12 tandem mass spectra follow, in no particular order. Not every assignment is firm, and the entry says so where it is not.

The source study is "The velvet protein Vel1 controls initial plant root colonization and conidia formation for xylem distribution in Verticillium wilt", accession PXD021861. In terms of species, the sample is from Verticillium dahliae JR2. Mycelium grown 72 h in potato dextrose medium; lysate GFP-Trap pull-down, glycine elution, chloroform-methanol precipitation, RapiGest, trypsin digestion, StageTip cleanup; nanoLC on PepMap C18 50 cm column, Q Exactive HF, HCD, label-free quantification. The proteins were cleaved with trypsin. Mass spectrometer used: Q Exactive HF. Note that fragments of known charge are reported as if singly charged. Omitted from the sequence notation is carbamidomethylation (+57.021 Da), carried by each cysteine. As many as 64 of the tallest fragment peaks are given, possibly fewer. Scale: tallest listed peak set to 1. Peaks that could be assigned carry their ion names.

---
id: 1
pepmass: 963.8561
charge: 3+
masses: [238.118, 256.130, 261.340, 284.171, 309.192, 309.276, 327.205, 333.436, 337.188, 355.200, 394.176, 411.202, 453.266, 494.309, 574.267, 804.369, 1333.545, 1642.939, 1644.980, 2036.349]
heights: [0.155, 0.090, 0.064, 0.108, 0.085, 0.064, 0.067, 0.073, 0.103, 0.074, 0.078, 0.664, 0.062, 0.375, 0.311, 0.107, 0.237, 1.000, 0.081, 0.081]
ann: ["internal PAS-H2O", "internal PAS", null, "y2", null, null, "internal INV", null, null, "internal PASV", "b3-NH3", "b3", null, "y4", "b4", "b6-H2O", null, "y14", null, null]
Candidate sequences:
* [Gln->pyro-Glu]-QLWYFTAPASVPINVIEQLEIPIHK - 60%

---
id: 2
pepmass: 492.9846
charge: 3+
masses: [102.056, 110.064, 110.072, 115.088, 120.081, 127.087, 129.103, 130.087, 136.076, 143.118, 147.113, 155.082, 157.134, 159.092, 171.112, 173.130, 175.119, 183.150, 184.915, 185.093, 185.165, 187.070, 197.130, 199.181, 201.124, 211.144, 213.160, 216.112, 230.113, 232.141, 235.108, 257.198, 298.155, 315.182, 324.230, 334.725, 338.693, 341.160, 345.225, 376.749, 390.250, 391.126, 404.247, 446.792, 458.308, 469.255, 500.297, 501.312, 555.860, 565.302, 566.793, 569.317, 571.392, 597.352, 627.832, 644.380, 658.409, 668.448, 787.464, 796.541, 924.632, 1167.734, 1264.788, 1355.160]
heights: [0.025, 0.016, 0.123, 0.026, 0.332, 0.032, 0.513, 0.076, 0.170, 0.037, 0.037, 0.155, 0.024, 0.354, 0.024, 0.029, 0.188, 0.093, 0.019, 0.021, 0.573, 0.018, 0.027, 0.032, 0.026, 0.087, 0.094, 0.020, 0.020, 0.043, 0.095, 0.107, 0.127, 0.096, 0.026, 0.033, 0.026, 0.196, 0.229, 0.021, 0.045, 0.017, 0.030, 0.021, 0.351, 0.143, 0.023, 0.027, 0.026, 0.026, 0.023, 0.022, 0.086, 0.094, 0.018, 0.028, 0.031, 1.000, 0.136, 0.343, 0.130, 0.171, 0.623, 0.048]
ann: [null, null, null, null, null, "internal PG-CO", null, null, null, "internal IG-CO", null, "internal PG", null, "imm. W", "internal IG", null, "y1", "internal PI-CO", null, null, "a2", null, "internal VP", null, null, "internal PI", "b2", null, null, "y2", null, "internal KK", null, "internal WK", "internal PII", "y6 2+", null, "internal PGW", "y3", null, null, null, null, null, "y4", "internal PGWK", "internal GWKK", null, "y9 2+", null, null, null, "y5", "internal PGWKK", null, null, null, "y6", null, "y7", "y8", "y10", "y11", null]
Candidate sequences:
* LVPGWKKPIIIGR - 99%

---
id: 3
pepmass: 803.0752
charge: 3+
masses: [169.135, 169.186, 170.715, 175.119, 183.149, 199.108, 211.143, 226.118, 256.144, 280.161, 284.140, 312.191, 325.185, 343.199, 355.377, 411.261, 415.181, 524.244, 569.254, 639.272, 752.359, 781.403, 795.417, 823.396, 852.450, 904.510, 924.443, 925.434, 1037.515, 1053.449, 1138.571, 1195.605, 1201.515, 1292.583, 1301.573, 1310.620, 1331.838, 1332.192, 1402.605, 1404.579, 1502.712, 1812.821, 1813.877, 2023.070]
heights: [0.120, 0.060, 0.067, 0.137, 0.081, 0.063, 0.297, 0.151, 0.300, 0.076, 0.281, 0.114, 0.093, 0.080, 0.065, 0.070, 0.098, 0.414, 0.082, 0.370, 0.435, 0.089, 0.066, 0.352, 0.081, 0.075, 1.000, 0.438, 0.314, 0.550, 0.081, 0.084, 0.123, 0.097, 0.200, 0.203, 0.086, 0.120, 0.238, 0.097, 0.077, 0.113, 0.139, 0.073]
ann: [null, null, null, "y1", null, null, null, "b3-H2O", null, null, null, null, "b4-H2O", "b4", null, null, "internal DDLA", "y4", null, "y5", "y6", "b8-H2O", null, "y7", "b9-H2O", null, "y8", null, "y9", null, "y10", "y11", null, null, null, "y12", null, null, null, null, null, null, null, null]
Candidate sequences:
* AATVIDDLAAGVDGTITALDAYDR - 90%

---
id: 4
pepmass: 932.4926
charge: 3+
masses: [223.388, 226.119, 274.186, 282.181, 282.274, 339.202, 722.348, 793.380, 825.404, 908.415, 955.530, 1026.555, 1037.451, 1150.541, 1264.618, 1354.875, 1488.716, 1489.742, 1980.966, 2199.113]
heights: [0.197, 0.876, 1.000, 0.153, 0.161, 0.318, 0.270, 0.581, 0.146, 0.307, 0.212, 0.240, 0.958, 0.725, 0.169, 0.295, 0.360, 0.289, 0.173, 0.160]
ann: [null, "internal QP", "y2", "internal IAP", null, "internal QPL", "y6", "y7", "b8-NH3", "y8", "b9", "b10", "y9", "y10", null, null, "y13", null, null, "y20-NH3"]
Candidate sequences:
* LAQPLGFDIAPALPQLLEDAGFEDVR - 90%

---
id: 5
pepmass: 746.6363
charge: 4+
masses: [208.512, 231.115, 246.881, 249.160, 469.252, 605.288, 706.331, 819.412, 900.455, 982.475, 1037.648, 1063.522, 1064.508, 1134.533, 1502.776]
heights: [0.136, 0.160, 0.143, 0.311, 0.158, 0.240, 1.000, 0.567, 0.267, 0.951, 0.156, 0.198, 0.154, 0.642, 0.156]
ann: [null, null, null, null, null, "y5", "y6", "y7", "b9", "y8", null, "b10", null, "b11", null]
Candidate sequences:
* IPAFLGEDGYALSEAIAVAIYITSQNEK - 90%

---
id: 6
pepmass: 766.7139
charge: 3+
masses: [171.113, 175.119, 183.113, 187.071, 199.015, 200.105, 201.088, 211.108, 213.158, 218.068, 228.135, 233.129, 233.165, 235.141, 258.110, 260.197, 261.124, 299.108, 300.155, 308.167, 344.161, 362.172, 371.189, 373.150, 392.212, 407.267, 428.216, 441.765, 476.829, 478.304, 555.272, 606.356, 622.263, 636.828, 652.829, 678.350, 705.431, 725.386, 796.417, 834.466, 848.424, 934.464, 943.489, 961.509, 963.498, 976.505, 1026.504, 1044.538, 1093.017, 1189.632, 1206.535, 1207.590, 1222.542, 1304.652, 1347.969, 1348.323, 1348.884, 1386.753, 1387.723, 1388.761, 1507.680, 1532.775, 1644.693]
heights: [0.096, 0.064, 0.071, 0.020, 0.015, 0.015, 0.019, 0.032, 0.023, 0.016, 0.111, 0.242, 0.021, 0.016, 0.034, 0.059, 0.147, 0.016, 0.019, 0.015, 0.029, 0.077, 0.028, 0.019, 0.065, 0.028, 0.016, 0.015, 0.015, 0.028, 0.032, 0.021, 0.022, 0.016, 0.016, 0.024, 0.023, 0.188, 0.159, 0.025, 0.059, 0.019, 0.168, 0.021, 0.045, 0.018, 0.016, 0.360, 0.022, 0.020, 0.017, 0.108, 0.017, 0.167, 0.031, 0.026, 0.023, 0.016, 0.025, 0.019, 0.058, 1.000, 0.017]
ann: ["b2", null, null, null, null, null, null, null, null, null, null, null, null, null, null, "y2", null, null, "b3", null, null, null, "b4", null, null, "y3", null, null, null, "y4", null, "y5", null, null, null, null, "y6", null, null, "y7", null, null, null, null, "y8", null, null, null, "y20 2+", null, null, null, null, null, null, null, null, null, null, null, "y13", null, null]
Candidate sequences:
* IGEALGIHAENDDEEVQAFIK - 90%

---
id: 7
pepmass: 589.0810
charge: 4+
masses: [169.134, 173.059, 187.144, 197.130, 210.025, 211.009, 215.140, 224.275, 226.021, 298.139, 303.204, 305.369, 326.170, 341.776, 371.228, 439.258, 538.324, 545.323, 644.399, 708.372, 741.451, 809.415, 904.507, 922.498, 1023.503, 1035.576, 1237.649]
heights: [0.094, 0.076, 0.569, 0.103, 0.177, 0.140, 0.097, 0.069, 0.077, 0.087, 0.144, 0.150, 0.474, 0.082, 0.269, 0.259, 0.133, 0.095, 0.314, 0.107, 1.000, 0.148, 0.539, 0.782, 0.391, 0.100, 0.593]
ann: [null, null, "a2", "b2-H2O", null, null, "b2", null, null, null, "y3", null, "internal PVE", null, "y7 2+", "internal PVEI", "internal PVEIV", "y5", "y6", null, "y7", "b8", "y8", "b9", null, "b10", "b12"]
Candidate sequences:
* TLTAVHDAILSDLVYPVEIVGK - 90%

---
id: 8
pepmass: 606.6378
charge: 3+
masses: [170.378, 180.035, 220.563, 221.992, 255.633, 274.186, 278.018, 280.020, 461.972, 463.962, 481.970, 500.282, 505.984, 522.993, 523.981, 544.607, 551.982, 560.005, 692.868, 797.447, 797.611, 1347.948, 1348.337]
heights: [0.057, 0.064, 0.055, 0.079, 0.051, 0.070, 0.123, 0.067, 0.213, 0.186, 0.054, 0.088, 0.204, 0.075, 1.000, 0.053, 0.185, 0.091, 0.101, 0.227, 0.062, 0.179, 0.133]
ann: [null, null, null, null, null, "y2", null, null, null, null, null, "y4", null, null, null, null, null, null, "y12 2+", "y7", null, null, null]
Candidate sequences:
* M[Oxidation]SQAPPHQQPVTPEVR - 90%

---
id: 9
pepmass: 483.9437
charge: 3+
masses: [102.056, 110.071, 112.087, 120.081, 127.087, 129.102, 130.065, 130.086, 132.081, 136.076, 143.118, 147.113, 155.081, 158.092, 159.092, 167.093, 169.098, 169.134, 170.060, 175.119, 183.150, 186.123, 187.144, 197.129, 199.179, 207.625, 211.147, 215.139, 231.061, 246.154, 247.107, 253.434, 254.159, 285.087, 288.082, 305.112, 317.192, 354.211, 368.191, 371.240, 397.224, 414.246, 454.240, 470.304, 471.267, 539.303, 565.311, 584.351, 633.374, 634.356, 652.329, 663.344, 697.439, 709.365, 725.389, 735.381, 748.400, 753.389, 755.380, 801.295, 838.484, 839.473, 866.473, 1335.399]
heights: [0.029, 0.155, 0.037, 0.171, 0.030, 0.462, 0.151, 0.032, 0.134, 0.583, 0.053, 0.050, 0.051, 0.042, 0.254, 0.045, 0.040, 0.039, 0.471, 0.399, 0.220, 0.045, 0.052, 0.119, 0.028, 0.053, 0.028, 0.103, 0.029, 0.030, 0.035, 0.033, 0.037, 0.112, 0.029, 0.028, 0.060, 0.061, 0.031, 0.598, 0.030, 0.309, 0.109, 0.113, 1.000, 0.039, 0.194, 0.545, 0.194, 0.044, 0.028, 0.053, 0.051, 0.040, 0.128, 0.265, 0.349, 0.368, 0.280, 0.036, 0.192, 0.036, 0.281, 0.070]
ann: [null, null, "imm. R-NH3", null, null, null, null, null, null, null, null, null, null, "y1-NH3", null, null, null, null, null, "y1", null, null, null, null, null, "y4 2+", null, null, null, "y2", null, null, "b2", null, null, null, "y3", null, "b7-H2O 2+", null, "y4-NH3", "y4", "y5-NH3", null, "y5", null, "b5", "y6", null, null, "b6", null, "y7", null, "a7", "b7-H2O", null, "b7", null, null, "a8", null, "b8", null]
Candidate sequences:
* RPPVDSTLLGPAAR - 99%

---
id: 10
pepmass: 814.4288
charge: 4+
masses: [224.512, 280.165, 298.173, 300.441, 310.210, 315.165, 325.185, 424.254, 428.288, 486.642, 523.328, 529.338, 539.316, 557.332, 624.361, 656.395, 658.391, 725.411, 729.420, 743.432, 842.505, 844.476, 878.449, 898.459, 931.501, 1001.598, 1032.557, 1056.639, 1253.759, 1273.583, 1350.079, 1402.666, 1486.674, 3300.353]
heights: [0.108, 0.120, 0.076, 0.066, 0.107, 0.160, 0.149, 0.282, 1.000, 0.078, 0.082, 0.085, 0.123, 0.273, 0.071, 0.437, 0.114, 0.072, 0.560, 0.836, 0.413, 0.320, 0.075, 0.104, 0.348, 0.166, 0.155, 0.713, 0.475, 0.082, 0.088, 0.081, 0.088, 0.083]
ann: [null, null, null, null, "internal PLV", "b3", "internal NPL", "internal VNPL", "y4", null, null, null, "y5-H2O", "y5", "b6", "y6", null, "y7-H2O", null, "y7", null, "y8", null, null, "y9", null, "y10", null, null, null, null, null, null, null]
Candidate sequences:
* TVNPLVNVVDFFEQHIAADLTSTSVEPIAK - 90%

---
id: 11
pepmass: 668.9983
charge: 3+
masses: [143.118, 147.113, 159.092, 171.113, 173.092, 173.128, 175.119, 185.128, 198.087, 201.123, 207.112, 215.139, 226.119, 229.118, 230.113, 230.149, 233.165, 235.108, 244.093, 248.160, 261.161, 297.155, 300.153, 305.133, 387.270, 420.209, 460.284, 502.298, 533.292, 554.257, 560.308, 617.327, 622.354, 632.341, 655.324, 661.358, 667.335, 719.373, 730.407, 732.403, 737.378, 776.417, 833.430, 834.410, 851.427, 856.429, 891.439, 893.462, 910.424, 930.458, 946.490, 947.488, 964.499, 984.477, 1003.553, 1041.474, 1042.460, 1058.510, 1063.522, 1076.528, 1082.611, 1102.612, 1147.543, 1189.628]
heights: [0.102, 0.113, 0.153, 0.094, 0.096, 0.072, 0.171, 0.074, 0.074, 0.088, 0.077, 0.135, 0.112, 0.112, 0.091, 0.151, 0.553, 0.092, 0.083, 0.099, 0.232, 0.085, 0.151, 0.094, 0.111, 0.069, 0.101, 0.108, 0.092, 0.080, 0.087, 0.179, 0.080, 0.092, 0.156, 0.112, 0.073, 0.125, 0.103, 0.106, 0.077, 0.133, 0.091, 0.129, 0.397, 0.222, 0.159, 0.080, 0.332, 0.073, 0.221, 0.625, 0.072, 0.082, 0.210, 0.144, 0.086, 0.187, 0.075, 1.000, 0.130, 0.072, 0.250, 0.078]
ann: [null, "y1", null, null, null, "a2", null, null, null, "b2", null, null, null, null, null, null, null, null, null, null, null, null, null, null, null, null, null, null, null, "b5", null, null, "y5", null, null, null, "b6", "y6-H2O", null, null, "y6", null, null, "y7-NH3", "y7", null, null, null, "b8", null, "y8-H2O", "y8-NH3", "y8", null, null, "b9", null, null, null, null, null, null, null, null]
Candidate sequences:
* LSSHEIENMINDAEKFK - 90%

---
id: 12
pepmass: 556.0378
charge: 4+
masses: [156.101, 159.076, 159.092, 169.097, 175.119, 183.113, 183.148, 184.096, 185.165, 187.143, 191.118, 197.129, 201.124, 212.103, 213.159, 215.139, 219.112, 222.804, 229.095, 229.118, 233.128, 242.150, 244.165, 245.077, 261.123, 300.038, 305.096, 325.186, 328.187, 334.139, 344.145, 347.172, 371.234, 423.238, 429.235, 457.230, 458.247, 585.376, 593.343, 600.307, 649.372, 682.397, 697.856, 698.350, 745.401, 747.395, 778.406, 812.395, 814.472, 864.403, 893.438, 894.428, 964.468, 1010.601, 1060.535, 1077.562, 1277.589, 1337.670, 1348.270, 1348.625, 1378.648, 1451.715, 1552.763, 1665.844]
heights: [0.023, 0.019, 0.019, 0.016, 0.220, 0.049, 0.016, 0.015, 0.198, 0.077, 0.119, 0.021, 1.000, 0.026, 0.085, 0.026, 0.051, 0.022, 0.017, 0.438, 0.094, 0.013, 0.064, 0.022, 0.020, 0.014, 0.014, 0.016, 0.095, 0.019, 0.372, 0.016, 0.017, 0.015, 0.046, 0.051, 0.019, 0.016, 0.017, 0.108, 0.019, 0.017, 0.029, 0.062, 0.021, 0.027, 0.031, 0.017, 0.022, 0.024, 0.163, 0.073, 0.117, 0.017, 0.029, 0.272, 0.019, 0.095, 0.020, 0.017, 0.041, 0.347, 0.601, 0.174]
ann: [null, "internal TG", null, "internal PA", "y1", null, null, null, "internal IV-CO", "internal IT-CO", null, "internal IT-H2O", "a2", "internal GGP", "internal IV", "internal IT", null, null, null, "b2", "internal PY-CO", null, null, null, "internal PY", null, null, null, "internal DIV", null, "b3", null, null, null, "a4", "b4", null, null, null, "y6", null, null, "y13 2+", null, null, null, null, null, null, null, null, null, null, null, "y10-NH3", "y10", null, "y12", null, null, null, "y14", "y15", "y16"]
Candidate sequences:
* DLDIVITGGPYPSHRPAAADR - 99%